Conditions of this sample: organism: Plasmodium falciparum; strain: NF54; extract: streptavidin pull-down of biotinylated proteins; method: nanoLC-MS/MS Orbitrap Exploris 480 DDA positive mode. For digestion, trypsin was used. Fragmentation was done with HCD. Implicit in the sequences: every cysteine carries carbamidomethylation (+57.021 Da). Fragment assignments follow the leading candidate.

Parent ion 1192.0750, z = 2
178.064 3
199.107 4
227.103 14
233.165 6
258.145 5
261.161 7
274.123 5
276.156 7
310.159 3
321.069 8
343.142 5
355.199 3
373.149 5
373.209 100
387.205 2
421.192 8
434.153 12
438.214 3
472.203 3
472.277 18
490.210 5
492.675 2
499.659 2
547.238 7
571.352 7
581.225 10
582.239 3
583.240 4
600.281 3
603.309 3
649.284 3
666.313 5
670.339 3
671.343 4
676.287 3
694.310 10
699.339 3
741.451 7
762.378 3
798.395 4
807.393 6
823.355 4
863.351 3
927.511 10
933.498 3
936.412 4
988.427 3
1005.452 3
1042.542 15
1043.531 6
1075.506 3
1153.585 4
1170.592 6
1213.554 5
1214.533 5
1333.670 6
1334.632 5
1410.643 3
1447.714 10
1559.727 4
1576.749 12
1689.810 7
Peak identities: 276.156 y2; 373.209 y3; 472.277 y4; 571.352 y5; 741.451 y7; 927.511 y9; 1042.542 y10; 1170.592 y11; 1333.670 y12; 1447.714 y13; 1576.749 y14; 261.161 b2; 421.192 b3; 581.225 b4; 694.310 b5; 807.393 b6; 1213.554 b9; 258.145 y2-H2O; 355.199 y3-H2O; 1153.585 y11-NH3; 1559.727 y14-NH3; 676.287 b5-H2O; 233.165 a2; 666.313 a5; 199.107 int(PE-CO); 227.103 int(PE); 274.123 int(LC); 321.069 int(CC); 387.205 int(CLL); 434.153 int(LCC); 547.238 int(LCCL)
Peptide: FLCCLLENYQN[Deamidated]GEGIVVPEK, very strong
Modifications: deamidation on N11
Calculated monoisotopic mass: 2382.1236 Da
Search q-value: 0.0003
Neutral mass: 2382.135 Da
Order taken from the database: F1-L2, G12-E13, G14-I15, E19-K20